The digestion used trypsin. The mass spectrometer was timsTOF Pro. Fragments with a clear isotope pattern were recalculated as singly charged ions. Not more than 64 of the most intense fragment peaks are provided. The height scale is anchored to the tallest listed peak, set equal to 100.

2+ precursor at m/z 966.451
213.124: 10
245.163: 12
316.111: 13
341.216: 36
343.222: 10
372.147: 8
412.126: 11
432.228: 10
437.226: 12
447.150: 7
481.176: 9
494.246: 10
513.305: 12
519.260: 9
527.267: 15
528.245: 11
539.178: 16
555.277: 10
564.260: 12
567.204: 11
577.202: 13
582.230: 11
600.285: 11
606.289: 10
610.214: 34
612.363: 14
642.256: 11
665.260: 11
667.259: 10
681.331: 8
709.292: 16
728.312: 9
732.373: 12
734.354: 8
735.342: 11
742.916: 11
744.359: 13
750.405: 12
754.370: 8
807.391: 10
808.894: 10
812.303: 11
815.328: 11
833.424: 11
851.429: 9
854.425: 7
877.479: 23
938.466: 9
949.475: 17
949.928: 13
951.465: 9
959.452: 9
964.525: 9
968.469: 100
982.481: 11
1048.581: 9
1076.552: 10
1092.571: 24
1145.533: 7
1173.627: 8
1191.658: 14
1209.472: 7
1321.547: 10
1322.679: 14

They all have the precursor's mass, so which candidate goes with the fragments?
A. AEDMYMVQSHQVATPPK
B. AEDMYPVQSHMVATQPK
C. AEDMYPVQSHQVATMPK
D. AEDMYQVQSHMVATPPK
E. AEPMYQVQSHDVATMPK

Best fit: A
Compare the matched b and y ions: 11 for A, 5 for B, 5 for C, 8 for D and 0 for E.

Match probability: 99%
Fragment matches:
341.216 → y3
513.305 → y5
612.363 → y6
877.479 → y8
964.525 → y9
1092.571 → y10
1322.679 → y12
808.894 → y14(2+)
316.111 → b3
447.150 → b4
610.214 → b5
1173.627 → y11-18
539.178 → internal EDMY